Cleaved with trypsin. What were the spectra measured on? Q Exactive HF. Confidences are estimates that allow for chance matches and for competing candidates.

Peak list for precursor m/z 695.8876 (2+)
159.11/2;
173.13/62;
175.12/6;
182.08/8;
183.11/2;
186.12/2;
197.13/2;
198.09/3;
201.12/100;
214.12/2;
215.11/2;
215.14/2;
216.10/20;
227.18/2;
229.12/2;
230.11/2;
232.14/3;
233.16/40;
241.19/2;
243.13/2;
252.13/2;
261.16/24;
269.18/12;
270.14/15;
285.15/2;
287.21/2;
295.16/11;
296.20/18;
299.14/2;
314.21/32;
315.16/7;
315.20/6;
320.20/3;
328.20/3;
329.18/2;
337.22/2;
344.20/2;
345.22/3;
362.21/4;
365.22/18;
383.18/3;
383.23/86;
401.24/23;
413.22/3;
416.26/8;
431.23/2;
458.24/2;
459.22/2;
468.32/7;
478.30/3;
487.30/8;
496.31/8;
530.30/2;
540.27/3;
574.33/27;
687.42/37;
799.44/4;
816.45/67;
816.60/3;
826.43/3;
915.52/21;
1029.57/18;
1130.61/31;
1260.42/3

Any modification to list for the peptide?
No modifications to list.

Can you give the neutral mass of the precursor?
1389.761 Da, found by subtracting 1.00728 from the m/z and multiplying the difference by 2.

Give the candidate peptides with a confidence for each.
* FLTNVELSAALGR | 0.99

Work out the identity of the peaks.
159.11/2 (?);
173.13/62 (?);
175.12/6 (y1);
182.08/8 (?);
183.11/2 (?);
186.12/2 (?);
197.13/2 (?);
198.09/3 (?);
201.12/100 (?);
214.12/2 (?);
215.11/2 (y2-NH3);
215.14/2 (?);
216.10/20 (?);
227.18/2 (?);
229.12/2 (?);
230.11/2 (internal SAA);
232.14/3 (y2);
233.16/40 (a2);
241.19/2 (?);
243.13/2 (?);
252.13/2 (?);
261.16/24 (b2);
269.18/12 (?);
270.14/15 (?);
285.15/2 (?);
287.21/2 (?);
295.16/11 (?);
296.20/18 (?);
299.14/2 (?);
314.21/32 (?);
315.16/7 (internal TNV);
315.20/6 (?);
320.20/3 (?);
328.20/3 (y3-NH3);
329.18/2 (internal LTN);
337.22/2 (?);
344.20/2 (b3-H2O);
345.22/3 (y3);
362.21/4 (b3);
365.22/18 (?);
383.18/3 (?);
383.23/86 (?);
401.24/23 (?);
413.22/3 (?);
416.26/8 (y4);
431.23/2 (?);
458.24/2 (b4-H2O);
459.22/2 (b4-NH3);
468.32/7 (?);
478.30/3 (?);
487.30/8 (?);
496.31/8 (?);
530.30/2 (?);
540.27/3 (?);
574.33/27 (y6);
687.42/37 (y7);
799.44/4 (?);
816.45/67 (y8);
816.60/3 (?);
826.43/3 (?);
915.52/21 (y9);
1029.57/18 (y10);
1130.61/31 (y11);
1260.42/3 (?)

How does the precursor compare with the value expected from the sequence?
Expected m/z 695.8881; deviation -0.7 ppm.